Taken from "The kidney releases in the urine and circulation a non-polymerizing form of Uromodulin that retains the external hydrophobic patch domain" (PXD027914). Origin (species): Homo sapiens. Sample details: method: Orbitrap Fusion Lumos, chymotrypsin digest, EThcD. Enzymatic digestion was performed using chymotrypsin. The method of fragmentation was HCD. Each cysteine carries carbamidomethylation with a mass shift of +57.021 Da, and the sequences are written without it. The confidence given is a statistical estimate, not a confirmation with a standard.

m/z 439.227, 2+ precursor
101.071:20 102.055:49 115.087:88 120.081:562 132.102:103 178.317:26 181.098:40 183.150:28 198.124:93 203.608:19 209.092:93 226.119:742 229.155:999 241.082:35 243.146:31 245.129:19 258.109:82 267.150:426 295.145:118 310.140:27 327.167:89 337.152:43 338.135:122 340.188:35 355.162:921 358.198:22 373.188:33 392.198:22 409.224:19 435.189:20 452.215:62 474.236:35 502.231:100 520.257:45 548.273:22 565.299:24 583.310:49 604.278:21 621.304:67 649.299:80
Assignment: FFPQEPL (confidence 0.99)
Mods: none
Calculated monoisotopic mass: 876.4382 Da
Share of listed intensity explained: 87%
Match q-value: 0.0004
Observed mass: 876.439 Da
Specificity: one end was not made by the enzyme
Residues the ladder does not order: none
Fragment matches:
ion	m/z
immonium Q	101.07
immonium E	102.06
immonium F	120.08
y1	132.10
int(PQ-CO)	198.12
int(PQ)	226.12
y2	229.16
int(FP)	245.13
int(QE)	258.11
a2	267.15
b2	295.15
int(PQE-H2O)	337.15
y3-H2O	340.19
int(PQE)	355.16
y3	358.20
int(FPQ)	373.19
b3	392.20
int(PQEP)	452.22
int(FPQE)	502.23
b4	520.26
y5-H2O	565.30
y5	583.31
a5	621.30
b5	649.30